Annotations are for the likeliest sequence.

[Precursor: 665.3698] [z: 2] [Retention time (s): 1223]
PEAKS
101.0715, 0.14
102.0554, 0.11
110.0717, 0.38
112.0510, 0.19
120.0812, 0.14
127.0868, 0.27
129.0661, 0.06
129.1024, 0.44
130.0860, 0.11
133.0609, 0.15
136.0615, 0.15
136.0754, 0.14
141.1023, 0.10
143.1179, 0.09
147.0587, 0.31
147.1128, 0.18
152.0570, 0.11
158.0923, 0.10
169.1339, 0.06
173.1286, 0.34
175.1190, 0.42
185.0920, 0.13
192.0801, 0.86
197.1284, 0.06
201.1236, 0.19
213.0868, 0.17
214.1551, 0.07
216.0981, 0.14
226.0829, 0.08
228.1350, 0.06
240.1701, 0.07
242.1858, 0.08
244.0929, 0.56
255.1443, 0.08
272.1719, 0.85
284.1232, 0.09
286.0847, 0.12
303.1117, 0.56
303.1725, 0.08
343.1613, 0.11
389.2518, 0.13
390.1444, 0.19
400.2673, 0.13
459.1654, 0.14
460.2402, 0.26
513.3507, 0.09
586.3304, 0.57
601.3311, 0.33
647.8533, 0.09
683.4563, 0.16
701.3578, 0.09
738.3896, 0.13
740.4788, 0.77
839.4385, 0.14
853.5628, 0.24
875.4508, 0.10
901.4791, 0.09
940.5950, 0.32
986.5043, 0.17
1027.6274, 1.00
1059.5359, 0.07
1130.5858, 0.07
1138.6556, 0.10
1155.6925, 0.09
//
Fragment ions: imm. Q 101.0715; a1 147.0587; y1-17 158.0923; SI-28 internal 173.1286; y1 175.1190; SI internal 201.1236; QS internal 216.0981; IGG internal 228.1350; LK internal 242.1858; y2-17 255.1443; y2 272.1719; b2-17 286.0847; b2 303.1117; b3 390.1444; y3 400.2673; b4-18 459.1654; y4 513.3507; y6 683.4563; y7 740.4788; y8 853.5628; y9 940.5950; y10 1027.6274; y11-17 1138.6556; y11 1155.6925
Sequences that fit:
#1 [Carbamyl]-MQSSIGGLLKPR (0.85)
Modified residues: carbamylation on the N-terminus; Calculated mass: 1328.7235 Da; Mass error: +1.2 ppm; Explained intensity: 48%; Bond coverage: 10 of 11; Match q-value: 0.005; Protein match: DNA-directed RNA polymerase subunit alpha (rpoA, A0A177NL99); Neutral mass: 1328.725 Da

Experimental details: Source organism: Methylomonas sp. Sample details: strain: DH-1; material: cells; medium: nitrate mineral salts medium with 20% methane. Proteins were digested with trypsin. Tandem mass spectra were obtained on Q Exactive Plus by means of HCD fragmentation.